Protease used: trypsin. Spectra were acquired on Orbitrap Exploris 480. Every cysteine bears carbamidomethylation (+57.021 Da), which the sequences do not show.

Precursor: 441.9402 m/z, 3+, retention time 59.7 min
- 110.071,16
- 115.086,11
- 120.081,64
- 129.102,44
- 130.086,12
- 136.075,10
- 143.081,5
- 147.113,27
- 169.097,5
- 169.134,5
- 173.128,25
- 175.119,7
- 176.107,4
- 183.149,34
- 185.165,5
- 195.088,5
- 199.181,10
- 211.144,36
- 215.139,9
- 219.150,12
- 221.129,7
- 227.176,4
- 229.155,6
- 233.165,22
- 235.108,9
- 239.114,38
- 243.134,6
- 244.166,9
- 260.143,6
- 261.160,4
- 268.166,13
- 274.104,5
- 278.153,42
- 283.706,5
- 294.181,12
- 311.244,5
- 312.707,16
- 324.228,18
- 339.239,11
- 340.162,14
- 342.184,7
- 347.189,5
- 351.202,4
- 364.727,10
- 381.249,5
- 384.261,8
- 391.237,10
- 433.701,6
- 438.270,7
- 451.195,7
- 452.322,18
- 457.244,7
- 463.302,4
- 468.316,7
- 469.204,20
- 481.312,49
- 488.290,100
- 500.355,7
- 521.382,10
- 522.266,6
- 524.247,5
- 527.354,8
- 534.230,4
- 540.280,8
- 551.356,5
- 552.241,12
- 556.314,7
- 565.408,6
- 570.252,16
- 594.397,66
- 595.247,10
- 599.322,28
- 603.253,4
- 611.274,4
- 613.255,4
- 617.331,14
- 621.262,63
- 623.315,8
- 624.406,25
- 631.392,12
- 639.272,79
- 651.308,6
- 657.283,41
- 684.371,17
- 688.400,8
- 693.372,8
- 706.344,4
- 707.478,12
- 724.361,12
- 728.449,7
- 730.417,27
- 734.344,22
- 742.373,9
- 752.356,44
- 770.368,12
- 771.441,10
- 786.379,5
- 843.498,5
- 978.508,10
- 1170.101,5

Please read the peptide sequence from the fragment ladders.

Converting the precursor at m/z 441.9402 (3+) to neutral mass gives 1322.799 Da.

y series from the C-terminal end, starting value H2O + H+ (19.018):
y1 147.113: +128.095 = K
y2 278.153: +131.040 = M
y3 391.237: +113.084 = L/I
y4 488.290: +97.053 = P
y5 617.331: +129.041 = E
y6 730.417: +113.086 = L/I
y7 843.498: +113.081 = L/I
The last y ion falls 480.31 short of MH+, which corresponds to an unread stretch

b series (read from the N-terminus; start 1.007, a proton):
b2 143.081: +142.074 = a mass that would fit A + A
b 481.312: +338.231 = an unread stretch
b 594.397: +113.085 = L/I
b 707.478: +113.081 = L/I

These steps get as far as <gap 142.074><gap 338.231>LLEPLMK, leaving the gaps open. Mass does not tell L from I, so L stands for either.

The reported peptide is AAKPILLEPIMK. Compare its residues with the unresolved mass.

The gap of 142.074 is AA, calculated 142.074.
The gap of 338.231 is KPI, calculated 338.232.
The whole peptide comes to 1322.800 Da, against 1322.799 measured.

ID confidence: 0.99
What each peak is: 115.086 a2, 129.102 y1-18, 130.086 y1-17, 143.081 b2, 147.113 y1, 176.107 b4-17(2+), 260.143 y2-18, 278.153 y2, 324.228 internal PIL, 339.239 internal KPI, 342.184 internal PIM, 351.202 b4-17, 391.237 y3, 452.322 internal KPIL, 463.302 b5-18, 481.312 b5, 488.290 y4, 594.397 b6, 599.322 y5-18, 617.331 y5, 707.478 b7, 730.417 y6, 843.498 y7